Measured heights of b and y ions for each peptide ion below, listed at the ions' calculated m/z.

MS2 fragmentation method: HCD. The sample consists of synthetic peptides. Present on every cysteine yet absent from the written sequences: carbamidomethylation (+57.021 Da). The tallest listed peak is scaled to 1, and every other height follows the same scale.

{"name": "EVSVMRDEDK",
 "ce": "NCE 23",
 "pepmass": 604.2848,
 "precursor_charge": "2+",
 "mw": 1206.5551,
 "mass_to_charge": [147.113,229.118,262.140,391.182,490.229,539.763,793.351,817.387,892.419,946.430,979.451,1061.457],
 "y": [0.46,0.38,0.95,0.45,0.76,0.79,0.28,0.56,0.07,1.00,0.91,0.55],
 "annotation": ["y1","b2","y2","y3","y8^2","y9^2","y6","b7","y7","b8","y8","b9"]}

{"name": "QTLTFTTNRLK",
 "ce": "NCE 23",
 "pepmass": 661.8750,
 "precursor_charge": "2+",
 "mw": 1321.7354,
 "mass_to_charge": [147.113,230.114,343.198,440.256,547.322,588.822,597.846,631.389,732.436,879.505,980.552,1093.636,1194.684],
 "y": [0.14,0.57,0.10,0.12,0.35,0.18,0.21,0.16,0.89,0.88,1.00,0.50,0.14],
 "annotation": ["y1","b2","b3","y7^2","y9^2","b10^2","y10^2","y5","y6","y7","y8","y9","y10"]}

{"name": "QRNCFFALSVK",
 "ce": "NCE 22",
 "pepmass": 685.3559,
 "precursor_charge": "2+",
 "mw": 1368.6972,
 "mass_to_charge": [147.113,246.181,285.167,333.213,446.297,462.711,562.769,853.377,924.414,1037.499,1124.531,1223.599],
 "y": [0.91,0.38,0.25,0.49,0.25,0.38,0.77,0.30,0.52,0.58,0.58,1.00],
 "annotation": ["y1","y2","b2","y3","y4","b7^2","b9^2","b6","b7","b8","b9","b10"]}

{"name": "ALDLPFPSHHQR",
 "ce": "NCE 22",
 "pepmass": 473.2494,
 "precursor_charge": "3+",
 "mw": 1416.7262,
 "mass_to_charge": [185.128,300.155,381.194,413.239,440.236,454.728,503.254,559.796,617.310,673.852,761.380,908.449,1005.501],
 "y": [0.15,0.27,0.15,0.04,0.01,0.04,0.96,0.23,1.00,0.04,0.14,0.02,0.03],
 "annotation": ["b2","b3","y6^2","b4","y3","y7^2","y8^2","y9^2","y10^2","y11^2","y6","y7","y8"]}

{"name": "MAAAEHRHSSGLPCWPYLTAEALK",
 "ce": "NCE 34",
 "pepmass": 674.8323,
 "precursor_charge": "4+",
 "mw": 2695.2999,
 "mass_to_charge": [147.113,203.085,260.197,274.122,331.234,503.284,531.314,539.746,568.257,624.799,632.361,673.325,745.445,753.340,767.362,809.919,846.380,853.435,908.509,991.453,1005.562,1191.641,1248.590],
 "y": [0.42,0.13,0.17,0.19,0.12,0.25,0.17,0.06,0.44,1.00,0.38,0.15,0.39,0.57,0.08,0.13,0.13,0.06,0.26,0.06,0.72,0.08,0.18],
 "annotation": ["y1","b2","y2","b3","y3","y9^2","y5","b10^2","b11^2","b12^2","y6","b13^2","y7","b14^2","b7","y14^2","b15^2","y15^2","y8","b9","y9","y10","b12"]}

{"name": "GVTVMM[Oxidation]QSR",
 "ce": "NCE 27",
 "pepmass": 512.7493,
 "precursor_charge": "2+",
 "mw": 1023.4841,
 "mass_to_charge": [157.097,175.119,258.145,262.151,269.126,334.646,357.213,384.181,390.210,434.704,484.239,488.254,537.245,635.289,668.285,763.348,767.354,850.380,868.402],
 "y": [0.18,0.03,0.23,0.05,0.01,0.18,0.04,0.08,0.09,0.23,0.01,0.01,0.25,0.01,1.00,0.01,0.27,0.01,0.37],
 "annotation": ["b2","y1","b3","y2","y4^2","y5^2","b4","y6^2","y3","y7^2","y8^2","b5","y4","b6","y5","b7","y6","b8","y7"]}